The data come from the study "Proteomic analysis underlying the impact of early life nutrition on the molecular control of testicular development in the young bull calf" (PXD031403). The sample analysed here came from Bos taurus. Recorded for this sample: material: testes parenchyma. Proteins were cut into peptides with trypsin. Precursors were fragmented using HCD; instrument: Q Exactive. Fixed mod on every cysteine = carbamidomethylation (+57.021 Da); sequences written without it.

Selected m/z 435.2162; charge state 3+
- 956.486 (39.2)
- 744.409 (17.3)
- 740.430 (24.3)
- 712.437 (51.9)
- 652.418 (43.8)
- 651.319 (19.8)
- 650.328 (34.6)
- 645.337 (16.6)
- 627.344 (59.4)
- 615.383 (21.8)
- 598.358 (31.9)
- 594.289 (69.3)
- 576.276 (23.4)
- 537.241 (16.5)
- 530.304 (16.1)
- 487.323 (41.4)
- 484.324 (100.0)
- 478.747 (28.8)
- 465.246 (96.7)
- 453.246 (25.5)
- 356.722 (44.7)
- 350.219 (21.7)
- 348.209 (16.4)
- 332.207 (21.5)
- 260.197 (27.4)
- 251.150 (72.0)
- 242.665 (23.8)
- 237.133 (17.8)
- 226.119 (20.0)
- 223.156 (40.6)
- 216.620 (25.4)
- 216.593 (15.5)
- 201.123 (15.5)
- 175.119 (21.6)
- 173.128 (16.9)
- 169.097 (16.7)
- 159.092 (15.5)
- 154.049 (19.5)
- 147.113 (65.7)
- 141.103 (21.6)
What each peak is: 147.113 (y1 +K) | 530.304 (y4 +FHV) | 645.337 (y5 +D) | 744.409 (y6 +V) | 956.486 (y8 +PD) | 478.747 (y8^2) | 201.123 (b2 +LS) | 173.128 (a2)
Hits:
1. LSM[Oxidation]PDVDFHVK [confident]
Precursor error: -0.8 ppm
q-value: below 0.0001
Taxon: Bos taurus
Observed mass: 1302.627 Da
Likely also present: VHNEGLPAPIVR (3+, m/z 434.58): 175.119 (y1) | 237.133 (b2) | 484.324 (y4) | 537.241 (b5) | 650.328 (b6) | 652.418 (y6)